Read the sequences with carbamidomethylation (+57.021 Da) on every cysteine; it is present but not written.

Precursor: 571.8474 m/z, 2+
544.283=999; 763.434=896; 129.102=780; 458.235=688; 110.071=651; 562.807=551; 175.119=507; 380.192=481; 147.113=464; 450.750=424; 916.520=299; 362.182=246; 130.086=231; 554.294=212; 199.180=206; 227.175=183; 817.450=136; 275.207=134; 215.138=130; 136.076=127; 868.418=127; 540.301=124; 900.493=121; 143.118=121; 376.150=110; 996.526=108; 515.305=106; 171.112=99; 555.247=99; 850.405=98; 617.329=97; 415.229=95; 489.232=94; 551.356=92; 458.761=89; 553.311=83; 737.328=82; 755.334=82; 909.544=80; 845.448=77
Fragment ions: y1 at 147.113; y7 at 817.450; y8 at 916.520; y8^2 at 458.761; y9^2 at 515.305; b2 at 227.175; b8 at 909.544; y1-18 at 129.102; y1-17 at 130.086; a2 at 199.180
Shortlist: {"LLVTRPTQSK": 0.99}
PTMs: none
Precursor mass error: -1.5 ppm
Explained intensity: 25%
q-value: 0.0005
Precursor neutral mass: 1141.680 Da
Stretches of unproven order: T4-Q8
Apparently also in the isolation window: ELHPDYLKK [z=2] - y2 at 275.207; b3 at 380.192; y4 at 551.356; b6 at 755.334; y6 at 763.434; b7 at 868.418; y7 at 900.493

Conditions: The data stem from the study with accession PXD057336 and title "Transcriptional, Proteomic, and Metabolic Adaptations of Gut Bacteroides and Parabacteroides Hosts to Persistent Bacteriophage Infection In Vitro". The sample was digested using trypsin. Acquired on Orbitrap Exploris 480 with HCD.